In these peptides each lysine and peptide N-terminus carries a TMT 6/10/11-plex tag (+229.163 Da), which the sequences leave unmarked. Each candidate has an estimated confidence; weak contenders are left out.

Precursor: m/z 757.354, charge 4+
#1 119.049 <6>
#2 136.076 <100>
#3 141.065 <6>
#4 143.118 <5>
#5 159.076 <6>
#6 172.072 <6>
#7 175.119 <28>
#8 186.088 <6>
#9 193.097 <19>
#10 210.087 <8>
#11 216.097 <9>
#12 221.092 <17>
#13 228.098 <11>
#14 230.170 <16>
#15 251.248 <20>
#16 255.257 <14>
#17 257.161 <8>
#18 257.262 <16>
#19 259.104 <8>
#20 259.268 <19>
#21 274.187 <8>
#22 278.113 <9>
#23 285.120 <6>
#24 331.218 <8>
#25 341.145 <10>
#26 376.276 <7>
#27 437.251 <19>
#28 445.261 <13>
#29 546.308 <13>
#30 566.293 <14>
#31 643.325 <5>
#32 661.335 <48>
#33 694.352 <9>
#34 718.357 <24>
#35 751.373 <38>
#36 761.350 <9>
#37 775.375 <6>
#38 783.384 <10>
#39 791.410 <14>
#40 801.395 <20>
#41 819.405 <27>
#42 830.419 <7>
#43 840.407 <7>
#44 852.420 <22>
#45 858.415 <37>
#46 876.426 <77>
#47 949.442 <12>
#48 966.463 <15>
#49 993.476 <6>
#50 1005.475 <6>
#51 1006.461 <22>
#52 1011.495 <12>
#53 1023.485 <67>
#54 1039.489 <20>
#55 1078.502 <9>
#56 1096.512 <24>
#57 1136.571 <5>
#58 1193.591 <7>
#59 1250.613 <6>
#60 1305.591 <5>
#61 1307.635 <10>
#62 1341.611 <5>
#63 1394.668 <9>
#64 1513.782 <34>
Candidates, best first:
- TNTDGTGYGSTGYGASGGGIGNTGQEYVR	almost certain
Modified residues: only the fixed ones; Share of listed intensity explained: 81%; Cleavages seen: 24 of 28; Protein match: Dehydrin 2 (Dhn2, O04117); Position in protein: 140-168; Species: Pisum sativum; Residues whose order the peaks leave open: S10-G12, Y13-A15
Fragment matches: Imm-Y = 136.076, internal GT-H2O = 141.065, internal GT = 159.076, internal GN = 172.072, y1 = 175.119, internal GQ = 186.088, internal GY-CO = 193.097, internal NT = 216.097, internal GY = 221.092, whole tag = 230.170, y2-NH3 = 257.161, internal SGGG = 259.104, y2 = 274.187, internal GYG = 278.113, b1 = 331.218, y3 = 437.251, b2 = 445.261, b3 = 546.308, y4 = 566.293, b4-H2O = 643.325, b4 = 661.335, y5 = 694.352, b5 = 718.357, y6 = 751.373, a6 = 791.410, b6-H2O = 801.395, b6 = 819.405, y7 = 852.420, b7-H2O = 858.415, b7 = 876.426, y8-NH3 = 949.442, y8 = 966.463, y9-H2O = 1005.475, y9-NH3 = 1006.461, a8 = 1011.495, y9 = 1023.485, b8 = 1039.489, b9-H2O = 1078.502, b9 = 1096.512, y10 = 1136.571, y11 = 1193.591, y12 = 1250.613, y13 = 1307.635, b12 = 1341.611, y14 = 1394.668

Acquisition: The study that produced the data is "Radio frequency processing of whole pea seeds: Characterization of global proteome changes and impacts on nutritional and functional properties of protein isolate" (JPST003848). The sample originates from Lathyrus oleraceus subsp. oleraceus. The sample: material: seed protein isolate. The protein sample was treated with trypsin for digestion. The mass spectrometer was Q Exactive.